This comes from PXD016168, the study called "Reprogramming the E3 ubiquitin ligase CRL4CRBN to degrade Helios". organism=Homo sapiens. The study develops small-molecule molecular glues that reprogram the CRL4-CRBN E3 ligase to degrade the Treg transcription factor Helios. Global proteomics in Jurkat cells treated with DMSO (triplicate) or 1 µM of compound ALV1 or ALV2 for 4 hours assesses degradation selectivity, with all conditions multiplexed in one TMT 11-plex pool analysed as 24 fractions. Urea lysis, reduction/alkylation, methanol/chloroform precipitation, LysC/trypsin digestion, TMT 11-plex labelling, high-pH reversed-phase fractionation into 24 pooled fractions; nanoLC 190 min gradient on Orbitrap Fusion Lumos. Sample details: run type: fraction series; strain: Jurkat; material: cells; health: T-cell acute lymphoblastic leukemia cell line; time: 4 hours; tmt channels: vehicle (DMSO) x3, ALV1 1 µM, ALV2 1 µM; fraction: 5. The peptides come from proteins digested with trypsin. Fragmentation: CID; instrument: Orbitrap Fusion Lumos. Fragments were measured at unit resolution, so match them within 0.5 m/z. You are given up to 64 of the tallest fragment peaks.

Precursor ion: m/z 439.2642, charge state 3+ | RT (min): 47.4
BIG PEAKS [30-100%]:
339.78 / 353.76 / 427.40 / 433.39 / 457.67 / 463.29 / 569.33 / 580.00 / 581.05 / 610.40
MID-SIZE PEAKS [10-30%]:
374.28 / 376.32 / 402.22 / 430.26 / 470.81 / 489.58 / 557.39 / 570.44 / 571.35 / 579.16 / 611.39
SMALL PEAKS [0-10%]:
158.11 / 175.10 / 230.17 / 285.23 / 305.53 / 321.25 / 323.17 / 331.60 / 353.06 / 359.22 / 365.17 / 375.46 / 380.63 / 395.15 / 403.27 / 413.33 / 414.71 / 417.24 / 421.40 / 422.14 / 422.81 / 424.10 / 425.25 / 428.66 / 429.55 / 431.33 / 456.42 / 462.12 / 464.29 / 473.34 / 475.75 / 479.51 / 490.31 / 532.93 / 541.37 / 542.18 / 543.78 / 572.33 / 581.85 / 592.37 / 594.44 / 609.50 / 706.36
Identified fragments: b4^2 = 353.76, y3 = 610.40, b3 = 569.33, y2 = 463.29, precursor-H2O^3 = 433.39, b5^2 = 427.40, y4^2 = 374.28, y1 = 376.32, b3+i = 570.44, y3+i = 611.39, y6^2 = 479.51, b4 = 706.36, y2+i = 464.29, a3 = 541.37, y3-H2O = 592.37
What it could be: {"[TMT6plex]-EPLHFSK[TMT6plex]": 0.98}
Monoisotopic mass: 1314.7702 Da; Precursor mass error: +0.5 ppm; Share of listed intensity explained: 53%; Cleavages seen: 5 of 6; Protein match: Breast cancer type 2 susceptibility protein (BRCA2, P51587); Measured neutral mass: 1314.771 Da